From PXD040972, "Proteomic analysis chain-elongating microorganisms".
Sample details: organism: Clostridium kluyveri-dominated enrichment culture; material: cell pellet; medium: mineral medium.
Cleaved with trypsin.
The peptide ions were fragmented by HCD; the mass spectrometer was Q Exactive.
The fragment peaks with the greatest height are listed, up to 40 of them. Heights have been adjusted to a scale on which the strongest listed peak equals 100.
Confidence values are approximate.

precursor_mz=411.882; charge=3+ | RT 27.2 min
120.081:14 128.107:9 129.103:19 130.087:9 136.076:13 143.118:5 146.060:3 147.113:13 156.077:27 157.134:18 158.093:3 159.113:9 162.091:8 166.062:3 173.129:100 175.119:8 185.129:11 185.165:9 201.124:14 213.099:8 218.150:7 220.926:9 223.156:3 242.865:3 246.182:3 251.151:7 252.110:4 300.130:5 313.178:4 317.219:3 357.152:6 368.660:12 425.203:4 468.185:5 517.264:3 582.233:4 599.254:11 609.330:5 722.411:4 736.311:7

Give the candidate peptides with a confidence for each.
#1 SLALLHNQGSGH (confidence 99%)

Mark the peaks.
156.08 = y1 | 157.13 = LA-CO internal | 173.13 = a2 | 185.13 = LA internal | 201.12 = b2 | 213.10 = y2 | 223.16 = LH-CO internal | 251.15 = LH internal | 252.11 = HN internal | 300.13 = y3 | 357.15 = y4 | 368.66 = y7 2+ | 425.20 = y8 2+ | 468.19 = y5-NH3 | 517.26 = y10 2+ | 582.23 = y6-NH3 | 599.25 = y6 | 736.31 = y7

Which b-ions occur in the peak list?
b2.

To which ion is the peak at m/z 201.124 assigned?
It is b2 at m/z 201.124: the first 2 residues (SL), charge 1+.